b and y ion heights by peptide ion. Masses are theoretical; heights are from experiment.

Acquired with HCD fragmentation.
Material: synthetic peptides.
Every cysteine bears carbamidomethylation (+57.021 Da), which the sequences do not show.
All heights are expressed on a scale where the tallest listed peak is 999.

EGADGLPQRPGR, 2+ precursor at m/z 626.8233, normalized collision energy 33
mz 175.119 abund 36 "y1"
mz 187.071 abund 21 "b2"
mz 258.108 abund 9 "b3"
mz 329.193 abund 105 "y3"
mz 355.706 abund 109 "y6^2+"
mz 373.135 abund 11 "b4"
mz 412.248 abund 20 "y7^2+"
mz 430.157 abund 17 "b5"
mz 440.759 abund 999 "y8^2+"
mz 485.294 abund 11 "y4"
mz 498.273 abund 22 "y9^2+"
mz 533.791 abund 16 "y10^2+"
mz 543.241 abund 25 "b6"
mz 562.302 abund 182 "y11^2+"
mz 710.406 abund 99 "y6"
mz 880.511 abund 8 "y8"
mz 924.453 abund 37 "b9"
mz 995.538 abund 5 "y9"
mz 1078.528 abund 16 "b11"

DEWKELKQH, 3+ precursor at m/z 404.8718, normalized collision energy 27
mz 156.077 abund 414 "y1"
mz 206.619 abund 19 "y3^2+"
mz 245.077 abund 237 "b2"
mz 263.161 abund 391 "y4^2+"
mz 284.135 abund 88 "y2"
mz 327.682 abund 24 "y5^2+"
mz 344.650 abund 9 "b5^2+"
mz 391.730 abund 253 "y6^2+"
mz 412.230 abund 198 "y3"
mz 431.156 abund 36 "b3"
mz 484.769 abund 999 "y7^2+"
mz 525.314 abund 114 "y4"
mz 529.269 abund 24 "b8^2+"
mz 549.291 abund 123 "y8^2+"
mz 559.251 abund 24 "b4"
mz 654.357 abund 294 "y5"
mz 688.294 abund 132 "b5"
mz 782.452 abund 108 "y6"
mz 801.378 abund 18 "b6"

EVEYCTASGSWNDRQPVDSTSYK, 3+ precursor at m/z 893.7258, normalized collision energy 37
mz 147.113 abund 856 "y1"
mz 229.118 abund 999 "b2"
mz 310.176 abund 962 "y2"
mz 358.161 abund 498 "b3"
mz 397.208 abund 698 "y3"
mz 498.256 abund 313 "y4"
mz 585.288 abund 905 "y5"
mz 590.801 abund 96 "y10^2+"
mz 700.315 abund 504 "y6"
mz 798.376 abund 165 "y13^2+"
mz 799.383 abund 93 "y7"
mz 870.403 abund 294 "y15^2+"
mz 896.436 abund 605 "y8"
mz 913.919 abund 493 "y16^2+"
mz 949.437 abund 347 "y17^2+"
mz 999.961 abund 332 "y18^2+"
mz 1079.977 abund 206 "y19^2+"
mz 1161.508 abund 90 "y20^2+"
mz 1180.596 abund 286 "y10"
mz 1409.666 abund 126 "y12"
mz 1595.745 abund 100 "y13"
mz 1682.777 abund 107 "y14"
mz 1826.830 abund 136 "y16"

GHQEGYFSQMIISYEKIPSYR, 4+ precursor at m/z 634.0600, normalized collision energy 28
mz 175.119 abund 56 "y1"
mz 195.088 abund 56 "b2"
mz 261.637 abund 65 "y4^2+"
mz 323.146 abund 100 "b3"
mz 336.640 abund 41 "b6^2+"
mz 410.175 abund 106 "b7^2+"
mz 419.228 abund 29 "y10^3+"
mz 425.214 abund 22 "y3"
mz 452.189 abund 50 "b4"
mz 453.691 abund 123 "b8^2+"
mz 500.602 abund 18 "y12^3+"
mz 509.210 abund 160 "b5"
mz 517.720 abund 57 "b9^2+"
mz 522.267 abund 633 "y4"
mz 528.280 abund 119 "y8^2+"
mz 543.289 abund 32 "y13^3+"
mz 571.796 abund 352 "y9^2+"
mz 572.299 abund 207 "y14^3+"
mz 583.240 abund 65 "b10^2+"
mz 621.322 abund 90 "y15^3+"
mz 628.338 abund 749 "y10^2+"
mz 635.351 abund 202 "y5"
mz 672.274 abund 623 "b6"
mz 684.880 abund 765 "y11^2+"
mz 750.400 abund 999 "y12^2+"
mz 763.446 abund 102 "y6"
mz 814.429 abund 260 "y13^2+"
mz 819.342 abund 317 "b7"
mz 857.945 abund 349 "y14^2+"
mz 892.489 abund 71 "y7"
mz 906.374 abund 53 "b8"
mz 931.479 abund 59 "y15^2+"
mz 1034.433 abund 99 "b9"
mz 1055.552 abund 44 "y8"
mz 1142.584 abund 102 "y9"
mz 1165.473 abund 52 "b10"
mz 1255.668 abund 53 "y10"

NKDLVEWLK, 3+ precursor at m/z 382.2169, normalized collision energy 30
mz 147.113 abund 999 "y1"
mz 243.145 abund 144 "b2"
mz 260.197 abund 643 "y2"
mz 358.172 abund 325 "b3"
mz 446.276 abund 268 "y3"
mz 471.256 abund 754 "b4"
mz 575.319 abund 836 "y4"

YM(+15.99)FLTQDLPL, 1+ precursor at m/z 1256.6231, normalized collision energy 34
mz 132.102 abund 2 "y1"
mz 229.155 abund 205 "y2"
mz 311.106 abund 999 "b2"
mz 342.239 abund 26 "y3"
mz 458.174 abund 748 "b3"
mz 571.258 abund 110 "b4"
mz 672.306 abund 33 "b5"
mz 800.365 abund 15 "b6"
mz 915.392 abund 30 "b7"
mz 1028.476 abund 4 "b8"

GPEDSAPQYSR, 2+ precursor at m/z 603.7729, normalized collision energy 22
mz 155.081 abund 129 "b2"
mz 175.119 abund 42 "y1"
mz 262.151 abund 87 "y2"
mz 284.124 abund 185 "b3"
mz 325.666 abund 22 "y5^2+"
mz 399.151 abund 258 "b4"
mz 425.214 abund 66 "y3"
mz 486.183 abund 119 "b5"
mz 526.736 abund 22 "y9^2+"
mz 553.273 abund 34 "y4"
mz 557.220 abund 350 "b6"
mz 575.262 abund 139 "y10^2+"
mz 650.326 abund 999 "y5"
mz 721.363 abund 263 "y6"
mz 782.332 abund 47 "b8"
mz 808.395 abund 252 "y7"
mz 923.422 abund 186 "y8"
mz 945.395 abund 36 "b9"
mz 1052.464 abund 89 "y9"

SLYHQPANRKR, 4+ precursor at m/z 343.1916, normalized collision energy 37
mz 175.119 abund 863 "y1"
mz 201.123 abund 97 "b2"
mz 303.214 abund 204 "y2"
mz 322.701 abund 89 "y5^2+"
mz 336.193 abund 270 "y8^3+"
mz 371.228 abund 999 "y6^2+"
mz 435.257 abund 354 "y7^2+"
mz 503.786 abund 197 "y8^2+"
mz 644.395 abund 99 "y5"
mz 741.448 abund 284 "y6"

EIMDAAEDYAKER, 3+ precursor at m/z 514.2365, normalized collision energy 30
mz 175.119 abund 87 "y1"
mz 243.134 abund 110 "b2"
mz 304.162 abund 67 "y2"
mz 333.682 abund 64 "y5^2+"
mz 391.196 abund 94 "y6^2+"
mz 432.257 abund 141 "y3"
mz 455.717 abund 178 "y7^2+"
mz 491.235 abund 520 "y8^2+"
mz 503.294 abund 164 "y4"
mz 526.754 abund 692 "y9^2+"
mz 584.267 abund 999 "y10^2+"
mz 649.788 abund 562 "y11^2+"
mz 666.357 abund 211 "y5"
mz 706.330 abund 7 "y12^2+"
mz 781.384 abund 330 "y6"
mz 910.427 abund 290 "y7"
mz 981.464 abund 157 "y8"
mz 1052.501 abund 82 "y9"
mz 1167.528 abund 52 "y10"